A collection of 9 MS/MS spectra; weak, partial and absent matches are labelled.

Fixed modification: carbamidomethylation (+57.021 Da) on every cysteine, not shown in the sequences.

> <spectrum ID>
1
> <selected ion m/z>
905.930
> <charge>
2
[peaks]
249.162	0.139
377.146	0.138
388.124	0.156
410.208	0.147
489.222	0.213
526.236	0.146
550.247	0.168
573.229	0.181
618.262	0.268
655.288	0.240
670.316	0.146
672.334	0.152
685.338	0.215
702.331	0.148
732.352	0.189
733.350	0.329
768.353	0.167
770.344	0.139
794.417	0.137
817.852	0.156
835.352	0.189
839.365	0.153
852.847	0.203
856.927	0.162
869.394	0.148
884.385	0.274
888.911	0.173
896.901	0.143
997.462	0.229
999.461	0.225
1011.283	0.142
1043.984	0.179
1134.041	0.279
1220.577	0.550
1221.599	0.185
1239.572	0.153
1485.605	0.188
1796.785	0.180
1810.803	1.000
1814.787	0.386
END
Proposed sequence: EQIGYPDYILEDNNK (60%)
Fragment ions:
mz,ion
410.21,b4-H2O
670.32,b6-H2O
732.35,y6
1220.58,y10

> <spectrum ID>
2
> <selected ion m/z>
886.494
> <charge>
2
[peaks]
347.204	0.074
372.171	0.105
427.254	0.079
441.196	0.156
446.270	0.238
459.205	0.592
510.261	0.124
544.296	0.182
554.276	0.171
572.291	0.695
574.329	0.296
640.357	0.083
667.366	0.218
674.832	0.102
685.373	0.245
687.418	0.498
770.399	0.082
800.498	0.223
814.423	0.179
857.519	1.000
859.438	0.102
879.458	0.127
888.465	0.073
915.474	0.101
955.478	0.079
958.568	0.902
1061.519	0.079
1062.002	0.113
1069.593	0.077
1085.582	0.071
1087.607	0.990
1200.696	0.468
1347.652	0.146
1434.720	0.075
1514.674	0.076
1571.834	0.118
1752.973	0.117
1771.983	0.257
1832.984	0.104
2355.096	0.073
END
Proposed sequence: TVEELLETGLIQVATR (99%)
Fragment ions:
mz,ion
347.20,y3
441.20,b4-H2O
446.27,y4
459.21,b4
544.30,a5
554.28,b5-H2O
572.29,b5
574.33,y5
667.37,b6-H2O
685.37,b6
687.42,y6
800.50,y7
814.42,b7
857.52,y8
915.47,b8
958.57,y9
1069.59,y10-H2O
1085.58,b10
1087.61,y10
1200.70,y11
1571.83,y14
1771.98,p

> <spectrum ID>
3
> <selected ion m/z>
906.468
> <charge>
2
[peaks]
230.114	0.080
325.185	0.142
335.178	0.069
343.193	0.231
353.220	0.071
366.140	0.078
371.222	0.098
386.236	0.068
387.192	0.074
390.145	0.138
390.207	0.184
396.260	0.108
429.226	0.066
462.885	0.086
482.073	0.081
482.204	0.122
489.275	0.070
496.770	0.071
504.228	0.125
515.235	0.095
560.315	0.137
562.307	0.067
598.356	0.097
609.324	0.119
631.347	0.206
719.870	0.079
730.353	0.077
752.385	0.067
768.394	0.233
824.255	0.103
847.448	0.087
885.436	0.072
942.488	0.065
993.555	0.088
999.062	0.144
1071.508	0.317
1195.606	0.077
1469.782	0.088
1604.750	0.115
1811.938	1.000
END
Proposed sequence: GATIVDALDTLFIM[Oxidation]GMK (75%); GATIVDALDTLFIMGM[Oxidation]K (15%)
Fragment ions (first sequence):
mz,ion
230.11,b3
325.19,b4-H2O
343.19,b4
482.20,y4
1071.51,y9

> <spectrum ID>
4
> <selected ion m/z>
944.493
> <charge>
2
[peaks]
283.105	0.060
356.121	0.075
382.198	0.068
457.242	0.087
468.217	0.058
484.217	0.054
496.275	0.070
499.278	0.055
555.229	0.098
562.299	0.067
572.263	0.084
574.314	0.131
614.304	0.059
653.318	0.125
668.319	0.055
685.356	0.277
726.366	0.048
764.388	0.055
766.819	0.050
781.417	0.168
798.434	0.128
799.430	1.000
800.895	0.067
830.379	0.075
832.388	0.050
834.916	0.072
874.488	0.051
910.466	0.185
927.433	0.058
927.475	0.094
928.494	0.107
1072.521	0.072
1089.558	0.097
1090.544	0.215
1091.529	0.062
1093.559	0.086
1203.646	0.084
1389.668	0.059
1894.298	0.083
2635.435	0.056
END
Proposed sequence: SLAEGNLLYQPQLDAQK (90%)
Fragment ions:
mz,ion
572.26,b6
574.31,y5
668.32,b7-NH3
685.36,b7
781.42,b8-NH3
798.43,b8
799.43,y7
910.47,y8-NH3
927.48,y8
1072.52,b10-NH3
1089.56,b10
1090.54,y9
1203.65,y10

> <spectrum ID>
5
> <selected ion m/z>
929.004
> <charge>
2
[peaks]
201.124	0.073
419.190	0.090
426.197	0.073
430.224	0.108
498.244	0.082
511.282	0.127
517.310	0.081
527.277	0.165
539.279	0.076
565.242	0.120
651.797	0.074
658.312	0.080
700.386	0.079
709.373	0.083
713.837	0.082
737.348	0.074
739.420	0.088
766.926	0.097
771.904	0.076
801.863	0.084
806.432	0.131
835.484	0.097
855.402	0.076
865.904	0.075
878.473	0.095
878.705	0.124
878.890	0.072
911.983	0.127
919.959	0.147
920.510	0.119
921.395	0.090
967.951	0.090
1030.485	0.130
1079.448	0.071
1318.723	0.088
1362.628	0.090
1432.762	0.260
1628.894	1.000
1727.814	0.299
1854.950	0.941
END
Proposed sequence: DIPVNPLCIYRSPGKK (90%)
Fragment ions:
mz,ion
201.12,a2
511.28,a5
539.28,b5
806.43,y14-NH3^2
835.48,y7
1318.72,y11
1432.76,y12
1628.89,y14

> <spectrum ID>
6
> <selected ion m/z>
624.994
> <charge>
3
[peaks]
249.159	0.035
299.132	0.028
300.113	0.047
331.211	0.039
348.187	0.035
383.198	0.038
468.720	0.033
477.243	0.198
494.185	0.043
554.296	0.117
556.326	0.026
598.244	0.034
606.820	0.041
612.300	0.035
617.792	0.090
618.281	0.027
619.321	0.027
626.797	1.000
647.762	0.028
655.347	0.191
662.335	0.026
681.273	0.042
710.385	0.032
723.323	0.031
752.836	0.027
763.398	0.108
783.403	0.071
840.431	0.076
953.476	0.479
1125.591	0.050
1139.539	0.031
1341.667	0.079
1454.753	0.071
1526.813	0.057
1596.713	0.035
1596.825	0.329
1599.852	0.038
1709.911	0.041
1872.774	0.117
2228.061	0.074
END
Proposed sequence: YLAALESPIPEDKDRR (90%)
Fragment ions:
mz,ion
249.16,a2
348.19,b3
554.30,y9-H2O^2
556.33,y4-H2O
606.82,y10^2
619.32,p-NH3^3
662.34,y11-H2O^2
763.40,y13^2
1125.59,y9
1341.67,y11
1454.75,y12
1596.83,y14
1709.91,y15

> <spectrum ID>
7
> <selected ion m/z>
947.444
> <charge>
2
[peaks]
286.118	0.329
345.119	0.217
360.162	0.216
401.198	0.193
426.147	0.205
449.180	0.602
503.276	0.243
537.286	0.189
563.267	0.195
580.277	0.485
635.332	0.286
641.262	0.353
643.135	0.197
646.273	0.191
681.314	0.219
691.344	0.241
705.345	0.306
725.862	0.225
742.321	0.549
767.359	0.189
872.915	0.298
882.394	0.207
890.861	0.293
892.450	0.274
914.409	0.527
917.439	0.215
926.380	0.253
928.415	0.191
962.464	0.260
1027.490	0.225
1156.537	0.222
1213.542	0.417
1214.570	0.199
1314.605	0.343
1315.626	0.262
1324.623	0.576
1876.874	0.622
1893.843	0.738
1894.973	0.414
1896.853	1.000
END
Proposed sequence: MATYLTGELTATSEDYK (90%)
Fragment ions:
mz,ion
286.12,b3-H2O
449.18,b4-H2O
580.28,b5
705.35,y13-H2O^2
742.32,y6
872.92,y16-H2O^2
914.41,y8
962.46,b9-H2O
1027.49,y9
1156.54,y10
1213.54,y11
1314.61,y12

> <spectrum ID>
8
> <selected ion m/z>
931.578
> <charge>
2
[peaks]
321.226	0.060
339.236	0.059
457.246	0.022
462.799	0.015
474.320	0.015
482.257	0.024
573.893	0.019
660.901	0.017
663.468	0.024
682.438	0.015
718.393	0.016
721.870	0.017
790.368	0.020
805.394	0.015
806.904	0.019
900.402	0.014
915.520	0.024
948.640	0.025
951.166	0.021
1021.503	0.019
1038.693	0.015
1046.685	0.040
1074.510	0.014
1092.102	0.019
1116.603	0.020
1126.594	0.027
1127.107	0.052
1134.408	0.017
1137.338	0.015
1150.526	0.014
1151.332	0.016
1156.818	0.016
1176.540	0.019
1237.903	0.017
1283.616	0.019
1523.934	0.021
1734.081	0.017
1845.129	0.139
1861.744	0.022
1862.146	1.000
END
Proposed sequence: KPIPLLSVVVVNSQLQK (90%)
Fragment ions:
mz,ion
321.23,b3-H2O
339.24,b3
474.32,b9^2
915.52,y8
1046.69,b10
1523.93,y14
1734.08,y16
1862.15,p

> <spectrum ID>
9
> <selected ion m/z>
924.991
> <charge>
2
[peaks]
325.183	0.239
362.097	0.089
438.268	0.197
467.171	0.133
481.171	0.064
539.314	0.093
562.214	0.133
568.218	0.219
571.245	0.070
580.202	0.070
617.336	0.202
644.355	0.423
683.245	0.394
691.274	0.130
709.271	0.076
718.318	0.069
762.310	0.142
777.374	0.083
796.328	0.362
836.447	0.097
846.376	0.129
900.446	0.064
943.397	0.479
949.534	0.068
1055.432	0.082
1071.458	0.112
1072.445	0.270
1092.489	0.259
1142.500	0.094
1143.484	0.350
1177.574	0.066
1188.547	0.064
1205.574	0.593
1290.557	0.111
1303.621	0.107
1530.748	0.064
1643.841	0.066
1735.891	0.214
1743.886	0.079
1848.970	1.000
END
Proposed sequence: LPGISETAMIFAGVDVTK (60%)
Fragment ions:
mz,ion
836.45,y8
900.45,b9
949.53,y9
1735.89,y17
1848.97,p

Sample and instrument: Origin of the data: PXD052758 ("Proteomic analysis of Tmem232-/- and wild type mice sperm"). The sample under study is from Mus musculus. Proteolysis was carried out with trypsin. Spectrometer: timsTOF Pro. Where isotope peaks gave a fragment's charge, it was converted to its singly charged m/z.